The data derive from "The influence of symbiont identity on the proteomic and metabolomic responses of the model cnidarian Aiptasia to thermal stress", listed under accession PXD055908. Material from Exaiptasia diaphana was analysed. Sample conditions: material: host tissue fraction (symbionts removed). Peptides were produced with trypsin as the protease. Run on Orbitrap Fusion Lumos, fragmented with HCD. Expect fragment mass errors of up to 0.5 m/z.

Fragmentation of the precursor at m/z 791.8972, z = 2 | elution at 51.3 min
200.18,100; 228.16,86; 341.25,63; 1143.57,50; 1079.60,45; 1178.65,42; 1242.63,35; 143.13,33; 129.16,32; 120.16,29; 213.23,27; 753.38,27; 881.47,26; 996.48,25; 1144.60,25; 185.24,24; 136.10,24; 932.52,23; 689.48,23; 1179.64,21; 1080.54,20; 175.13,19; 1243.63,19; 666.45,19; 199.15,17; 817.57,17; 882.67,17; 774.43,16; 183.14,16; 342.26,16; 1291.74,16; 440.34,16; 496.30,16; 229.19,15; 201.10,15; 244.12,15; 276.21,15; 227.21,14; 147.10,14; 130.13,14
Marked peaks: 175.13 -> y1 +R | 496.30 -> y4 +SM(ox)S | 666.45 -> y6 +GL | 753.38 -> y7 +S | 881.47 -> y8 +Q | 996.48 -> y9 +D | 1143.57 -> y10 +F | 1242.63 -> y11 +V | 228.16 -> b2 +NI | 341.25 -> b3 +I | 440.34 -> b4 +V | 244.12 -> y2-H2O | 200.18 -> a2 | 120.16 -> F immonium | 882.67 -> y8 13C | 1144.60 -> y10 13C | 1243.63 -> y11 13C
Peptide: NIIVFDQSGLSM(ox)SR
Estimated probability: 99%
Modified residues: oxidation on M12 | Formula: C67H111N19O23S | Precursor mass error: -1.4 ppm | Bond coverage: 9 of 13 | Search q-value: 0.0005 | Protein's organism: Exaiptasia diaphana